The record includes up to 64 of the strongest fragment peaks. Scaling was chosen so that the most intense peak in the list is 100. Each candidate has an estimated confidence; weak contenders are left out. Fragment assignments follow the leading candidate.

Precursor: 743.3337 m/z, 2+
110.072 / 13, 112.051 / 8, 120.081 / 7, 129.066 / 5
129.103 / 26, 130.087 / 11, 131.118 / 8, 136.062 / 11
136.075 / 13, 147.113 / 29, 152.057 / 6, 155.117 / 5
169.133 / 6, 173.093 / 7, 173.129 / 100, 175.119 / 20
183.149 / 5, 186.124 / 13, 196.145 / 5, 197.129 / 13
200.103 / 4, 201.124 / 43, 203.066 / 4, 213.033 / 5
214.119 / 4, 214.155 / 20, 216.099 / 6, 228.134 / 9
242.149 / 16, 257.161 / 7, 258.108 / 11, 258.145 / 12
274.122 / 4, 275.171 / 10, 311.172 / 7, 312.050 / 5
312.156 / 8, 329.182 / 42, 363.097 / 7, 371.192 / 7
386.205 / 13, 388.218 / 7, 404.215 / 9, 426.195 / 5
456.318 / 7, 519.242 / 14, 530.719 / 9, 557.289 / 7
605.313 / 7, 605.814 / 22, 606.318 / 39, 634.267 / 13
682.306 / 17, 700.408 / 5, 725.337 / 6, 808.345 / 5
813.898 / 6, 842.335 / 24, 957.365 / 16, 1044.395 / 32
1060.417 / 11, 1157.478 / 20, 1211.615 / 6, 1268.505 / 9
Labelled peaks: 147.11 is y1 +K, 275.17 is y2 +Q, 404.22 is y3 +E, 519.24 is y4 +D, 682.31 is y5 +Y, 842.34 is y6 +C[+57.0215], 957.37 is y7 +N[+0.9840], 1044.40 is y8 +S, 1157.48 is y9 +L, 201.12 is b2 +TV, 329.18 is b3 +Q, 129.10 is y1-H2O, 130.09 is y1-NH3, 257.16 is y2-H2O, 258.15 is y2-NH3, 386.21 is y3-H2O, 1268.51 is y10-NH3, 634.27 is y10-H2O²⁺, 311.17 is b3-H2O, 312.16 is b3-NH3, 173.13 is a2, 203.07 is SN[+0.9840] internal, 214.16 is QL-CO internal, 228.13 is VQ internal, 242.15 is QL internal, 258.11 is EQ internal, 363.10 is SN[+0.9840]C[+57.0215] internal, 136.08 is immonium Y
Ranking:
1. TVQLSN[+0.9840]C[+57.0215]YDEQK: very strong
Modifications: deamidation on N6 and carbamidomethylation on C7
Monoisotopic mass: 1484.6453 Da
Precursor error: +5.1 ppm
Matched intensity: 64%
Bond coverage: 10 of 11
Order not shown by the fragments: T1-V2

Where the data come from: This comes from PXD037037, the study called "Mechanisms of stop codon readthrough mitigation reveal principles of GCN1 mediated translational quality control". The study covers Caenorhabditis elegans and Homo sapiens. Cleavage enzyme: trypsin. The spectra come from Q Exactive HF, and fragmentation was by HCD.